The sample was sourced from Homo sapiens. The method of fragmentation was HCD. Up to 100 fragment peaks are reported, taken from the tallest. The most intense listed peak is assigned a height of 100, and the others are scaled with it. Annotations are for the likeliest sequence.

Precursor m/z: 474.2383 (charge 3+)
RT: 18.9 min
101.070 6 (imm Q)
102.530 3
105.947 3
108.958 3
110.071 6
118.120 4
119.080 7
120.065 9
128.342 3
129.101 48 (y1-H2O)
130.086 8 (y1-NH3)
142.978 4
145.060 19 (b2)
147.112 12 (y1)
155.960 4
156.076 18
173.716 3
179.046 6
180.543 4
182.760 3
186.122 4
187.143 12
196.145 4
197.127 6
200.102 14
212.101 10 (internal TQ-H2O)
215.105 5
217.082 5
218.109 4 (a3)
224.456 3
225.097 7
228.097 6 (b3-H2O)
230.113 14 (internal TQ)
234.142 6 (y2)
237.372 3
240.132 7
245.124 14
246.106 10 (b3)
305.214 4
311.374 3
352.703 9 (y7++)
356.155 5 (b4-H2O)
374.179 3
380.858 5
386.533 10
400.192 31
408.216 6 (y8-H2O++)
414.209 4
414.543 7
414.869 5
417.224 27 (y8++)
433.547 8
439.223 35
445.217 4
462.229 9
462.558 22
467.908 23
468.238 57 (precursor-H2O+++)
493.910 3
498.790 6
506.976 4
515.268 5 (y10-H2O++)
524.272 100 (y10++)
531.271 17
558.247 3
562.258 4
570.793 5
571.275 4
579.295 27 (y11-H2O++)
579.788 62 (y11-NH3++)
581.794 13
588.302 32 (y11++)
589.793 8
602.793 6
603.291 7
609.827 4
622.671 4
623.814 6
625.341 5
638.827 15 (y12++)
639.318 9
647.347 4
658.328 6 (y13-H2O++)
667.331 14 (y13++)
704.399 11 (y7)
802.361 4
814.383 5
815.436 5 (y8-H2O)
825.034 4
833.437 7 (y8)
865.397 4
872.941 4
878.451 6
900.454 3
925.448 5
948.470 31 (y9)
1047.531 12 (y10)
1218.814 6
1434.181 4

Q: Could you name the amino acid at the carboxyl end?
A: The residue is lysine (K).

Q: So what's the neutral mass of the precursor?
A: It comes to 1419.693 Da, via (m/z − 1.00728) × 3.

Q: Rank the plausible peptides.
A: SGTQVDEGVRSASK 99%

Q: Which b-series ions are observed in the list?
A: b2 and b3.

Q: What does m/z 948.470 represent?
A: The m/z 948.470 peak is y9, meaning the last 9 residues (DEGVRSASK), charge 1+.

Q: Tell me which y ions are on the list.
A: y1, y2, y7, y8, y9, y10, y11, y12 and y13.